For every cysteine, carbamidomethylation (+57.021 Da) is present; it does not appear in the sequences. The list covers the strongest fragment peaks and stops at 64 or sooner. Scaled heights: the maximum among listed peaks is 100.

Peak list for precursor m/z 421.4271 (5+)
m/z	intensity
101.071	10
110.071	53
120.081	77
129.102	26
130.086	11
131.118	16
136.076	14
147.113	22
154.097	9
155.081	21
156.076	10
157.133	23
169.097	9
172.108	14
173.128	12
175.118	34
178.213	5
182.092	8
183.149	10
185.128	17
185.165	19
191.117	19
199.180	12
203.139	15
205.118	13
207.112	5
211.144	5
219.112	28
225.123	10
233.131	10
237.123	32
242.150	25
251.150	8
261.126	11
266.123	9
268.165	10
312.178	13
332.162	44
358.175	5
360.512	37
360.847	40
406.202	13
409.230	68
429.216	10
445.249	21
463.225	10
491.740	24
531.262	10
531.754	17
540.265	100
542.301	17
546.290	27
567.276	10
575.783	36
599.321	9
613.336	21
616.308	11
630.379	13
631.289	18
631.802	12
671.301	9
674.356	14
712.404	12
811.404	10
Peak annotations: 175.118 y1 +R, 312.178 y2 +H, 409.230 y3 +P, 205.118 y3++, 546.290 y4 +H, 811.404 y6 +HQ, 406.202 y6++, 463.225 y7++ +N, 491.740 y8++ +G, 540.265 y9++ +P, 360.512 y9+++, 575.783 y10++ +A, 185.128 b2 +AL, 332.162 b3 +M(ox), 445.249 b4 +L, 542.301 b5 +P, 613.336 b6 +A, 712.404 b7 +V, 531.754 y9-NH3++, 268.165 b3-CH4SO, 157.133 a2, 155.081 PG internal, 169.097 PA internal, 183.149 LP-CO internal, 211.144 LP internal, 233.131 LM(ox)-CO internal, 242.150 LQ internal, 261.126 LM(ox) internal, 266.123 HQ internal, 358.175 M(ox)LP internal, 429.216 M(ox)LPA internal, 671.301 PGNHQH internal, 101.071 immonium Q, 110.071 immonium H, 360.847 y9+++ isotope
Sequences that fit:
* ALM(ox)LPAVLQAPGNHQHPHR (confidence 99%)
Chemical formula: C92H147N31O24S | Error: +1.7 ppm | Matched intensity: 63% | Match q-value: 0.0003

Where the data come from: Sample details: run type: standard; material: synthetic tryptic peptide pool. Mass spectrometer Orbitrap Fusion ETD, fragmentation HCD. The peptides are synthetic standards.